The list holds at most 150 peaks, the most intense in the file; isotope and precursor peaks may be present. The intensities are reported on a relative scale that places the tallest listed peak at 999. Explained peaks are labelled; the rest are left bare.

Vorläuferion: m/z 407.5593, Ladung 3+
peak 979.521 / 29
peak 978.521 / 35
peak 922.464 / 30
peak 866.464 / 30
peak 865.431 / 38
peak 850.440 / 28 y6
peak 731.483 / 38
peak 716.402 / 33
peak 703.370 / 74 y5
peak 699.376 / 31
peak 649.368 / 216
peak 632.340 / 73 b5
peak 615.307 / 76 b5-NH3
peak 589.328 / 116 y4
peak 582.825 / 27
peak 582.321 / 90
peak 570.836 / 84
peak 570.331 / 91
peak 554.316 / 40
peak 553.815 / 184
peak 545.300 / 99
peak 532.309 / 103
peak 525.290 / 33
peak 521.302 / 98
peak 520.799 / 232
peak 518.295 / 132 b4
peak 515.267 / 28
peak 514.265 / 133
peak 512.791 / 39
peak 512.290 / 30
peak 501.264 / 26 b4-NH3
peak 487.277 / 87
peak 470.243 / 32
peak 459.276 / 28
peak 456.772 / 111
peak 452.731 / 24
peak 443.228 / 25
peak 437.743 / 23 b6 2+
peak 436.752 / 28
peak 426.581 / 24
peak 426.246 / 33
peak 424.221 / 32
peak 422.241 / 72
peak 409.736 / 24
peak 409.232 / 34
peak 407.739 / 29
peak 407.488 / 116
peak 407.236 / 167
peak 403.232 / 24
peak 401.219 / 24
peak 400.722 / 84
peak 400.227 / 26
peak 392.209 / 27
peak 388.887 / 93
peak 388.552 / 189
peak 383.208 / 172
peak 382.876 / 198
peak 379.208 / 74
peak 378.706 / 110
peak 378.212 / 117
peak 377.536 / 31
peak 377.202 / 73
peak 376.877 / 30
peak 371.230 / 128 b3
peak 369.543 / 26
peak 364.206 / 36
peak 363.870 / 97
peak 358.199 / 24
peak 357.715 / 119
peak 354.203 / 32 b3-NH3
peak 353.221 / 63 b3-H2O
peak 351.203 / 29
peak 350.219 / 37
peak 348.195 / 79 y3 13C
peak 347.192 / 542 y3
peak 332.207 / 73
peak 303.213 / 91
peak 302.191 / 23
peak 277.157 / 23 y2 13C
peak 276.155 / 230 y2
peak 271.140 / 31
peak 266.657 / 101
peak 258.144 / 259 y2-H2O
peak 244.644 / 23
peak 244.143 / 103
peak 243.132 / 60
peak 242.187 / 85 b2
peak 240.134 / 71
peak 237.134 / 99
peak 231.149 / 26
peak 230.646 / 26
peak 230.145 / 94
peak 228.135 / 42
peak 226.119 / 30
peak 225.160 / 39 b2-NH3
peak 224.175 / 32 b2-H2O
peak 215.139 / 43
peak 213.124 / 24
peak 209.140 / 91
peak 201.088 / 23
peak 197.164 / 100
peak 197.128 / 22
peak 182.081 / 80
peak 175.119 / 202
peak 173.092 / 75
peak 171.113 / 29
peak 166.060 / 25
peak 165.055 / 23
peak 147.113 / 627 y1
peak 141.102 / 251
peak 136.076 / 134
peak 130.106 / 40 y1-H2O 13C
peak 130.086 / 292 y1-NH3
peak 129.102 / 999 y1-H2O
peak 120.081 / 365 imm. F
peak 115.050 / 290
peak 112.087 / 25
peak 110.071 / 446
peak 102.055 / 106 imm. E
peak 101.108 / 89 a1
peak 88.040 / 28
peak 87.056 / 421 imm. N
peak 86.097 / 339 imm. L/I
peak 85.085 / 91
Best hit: KLEFNK(+114.04)AEK (secure)
Precursor mass error: -0.0 ppm | Explained intensity: 43% | Bond coverage: 7 of 8 | From protein: Intermediate conductance calcium-activated potassium channel protein 4 (Kcnn4, O89109) | Protein positions: 286-294

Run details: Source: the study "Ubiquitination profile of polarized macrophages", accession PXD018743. The sample analysed here came from Mus musculus. The study profiles protein ubiquitination in mouse macrophages polarized by different stimuli. Macrophages treated with PBS (control), LPS (pro-inflammatory) or IL-4 (alternative stimulation) were subjected to ubiquitin-remnant (K-ε-GG) peptide enrichment and label-free LC-MS/MS, one run per condition. Recorded for this sample: material: macrophages; treatment: interleukin-4; extract: K-ε-GG ubiquitin remnant peptide enrichment. Digestion was done with trypsin. The instrument was Q Exactive, and the fragmentation method was HCD.